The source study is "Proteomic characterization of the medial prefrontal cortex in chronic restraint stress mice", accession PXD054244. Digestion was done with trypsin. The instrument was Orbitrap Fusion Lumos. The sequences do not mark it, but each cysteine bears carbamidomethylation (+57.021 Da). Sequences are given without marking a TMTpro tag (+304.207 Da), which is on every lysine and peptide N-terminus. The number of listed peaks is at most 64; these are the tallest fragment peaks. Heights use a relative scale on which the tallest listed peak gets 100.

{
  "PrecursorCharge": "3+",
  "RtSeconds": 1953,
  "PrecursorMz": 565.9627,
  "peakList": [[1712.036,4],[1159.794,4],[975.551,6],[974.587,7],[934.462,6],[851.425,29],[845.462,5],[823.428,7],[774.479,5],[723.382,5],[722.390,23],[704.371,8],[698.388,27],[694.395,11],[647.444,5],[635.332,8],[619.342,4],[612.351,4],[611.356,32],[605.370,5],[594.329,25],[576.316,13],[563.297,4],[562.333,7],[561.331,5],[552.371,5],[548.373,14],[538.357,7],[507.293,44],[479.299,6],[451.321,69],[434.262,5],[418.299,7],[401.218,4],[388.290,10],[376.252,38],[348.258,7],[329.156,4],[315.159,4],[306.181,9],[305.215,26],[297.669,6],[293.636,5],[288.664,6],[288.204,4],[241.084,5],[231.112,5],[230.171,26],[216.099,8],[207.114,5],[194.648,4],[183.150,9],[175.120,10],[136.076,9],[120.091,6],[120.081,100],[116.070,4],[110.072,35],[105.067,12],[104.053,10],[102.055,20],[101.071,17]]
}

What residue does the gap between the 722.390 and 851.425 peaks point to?
They sit 129.035 apart, and that matches glutamate (E) (residue mass 129.043).

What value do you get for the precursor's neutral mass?
Neutral mass: 1694.866 Da; formula: (m/z − 1.00728) × 3.

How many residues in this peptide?
It has 9 residues.

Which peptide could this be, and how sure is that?
AMSQEFSCK - firm

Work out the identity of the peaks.
  120.081 immonium F
  451.321 y1
  507.293 b2
  376.252 b1
  611.356 y2
  851.425 b5
  698.388 y3
  305.215 cleaved tag
  594.329 b3
  722.390 b4
  102.055 immonium E
  101.071 immonium Q
  576.316 b3-H2O
  694.395 a4
  104.053 immonium M
  306.181 y2²⁺
  704.371 b4-H2O
  216.099 int. SQ
  348.258 a1
  297.669 y2-NH3²⁺
  479.299 a2
  845.462 y4

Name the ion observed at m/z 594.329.
For m/z 594.329, the assignment is b3: the first 3 residues (AMS), charge 1+.

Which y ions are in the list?
y1, y2, y3 and y4.

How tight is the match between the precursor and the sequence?
The theoretical value, m/z 565.9612, yields a relative error of +2.7 ppm.

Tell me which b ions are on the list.
b1, b2, b3, b4 and b5.